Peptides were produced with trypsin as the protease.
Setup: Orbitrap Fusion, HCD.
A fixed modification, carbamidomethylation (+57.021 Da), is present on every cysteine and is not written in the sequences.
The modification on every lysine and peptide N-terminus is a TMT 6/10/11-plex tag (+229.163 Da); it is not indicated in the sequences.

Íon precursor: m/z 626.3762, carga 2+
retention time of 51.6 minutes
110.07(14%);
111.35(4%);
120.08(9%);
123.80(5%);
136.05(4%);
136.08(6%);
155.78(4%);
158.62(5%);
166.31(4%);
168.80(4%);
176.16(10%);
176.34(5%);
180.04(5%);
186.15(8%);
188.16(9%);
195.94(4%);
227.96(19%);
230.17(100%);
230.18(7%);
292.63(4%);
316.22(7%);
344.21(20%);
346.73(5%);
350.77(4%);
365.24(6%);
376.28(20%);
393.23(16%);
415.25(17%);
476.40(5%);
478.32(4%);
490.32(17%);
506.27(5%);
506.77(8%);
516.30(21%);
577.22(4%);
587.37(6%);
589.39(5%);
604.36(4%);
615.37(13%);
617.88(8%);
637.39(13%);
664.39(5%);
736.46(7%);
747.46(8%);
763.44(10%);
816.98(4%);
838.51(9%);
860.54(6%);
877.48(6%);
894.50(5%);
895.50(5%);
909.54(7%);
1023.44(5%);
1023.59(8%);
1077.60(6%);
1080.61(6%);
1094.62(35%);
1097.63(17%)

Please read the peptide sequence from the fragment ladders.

Given a precursor m/z of 626.3762 and a charge of 2+, the neutral mass equals 1250.738 Da.

The y-ion series, read from the C-terminus, with a start of 19.018 (water plus a proton):
y1 376.28: +357.26 = K(+229.16)
y2 490.32: +114.04 = N
y3 637.39: +147.07 = F
y4 736.46: +99.07 = V
The last y ion falls 515.29 short of MH+, which corresponds to a gap that this step does not resolve

The b-ion series, read from the N-terminus, with a start of 1.007 (one proton):
b1 344.21: +343.20 = N with the terminal +229.16
b2 415.25: +71.04 = A
b3 516.30: +101.05 = T
b4 615.37: +99.07 = V
Mass difference, last b ion to MH+ minus H2O: 618.36 = a gap that this step does not resolve

The sequence assigned to this spectrum is NATVFNK, and its computed mass is 1250.739 Da.

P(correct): 0.99
Fragment matches:
376.28: y1
490.32: y2
637.39: y3
736.46: y4
344.21: b1
415.25: b2
516.30: b3
615.37: b4
316.22: a1
587.37: a4
120.08: imm. F
230.17: whole tag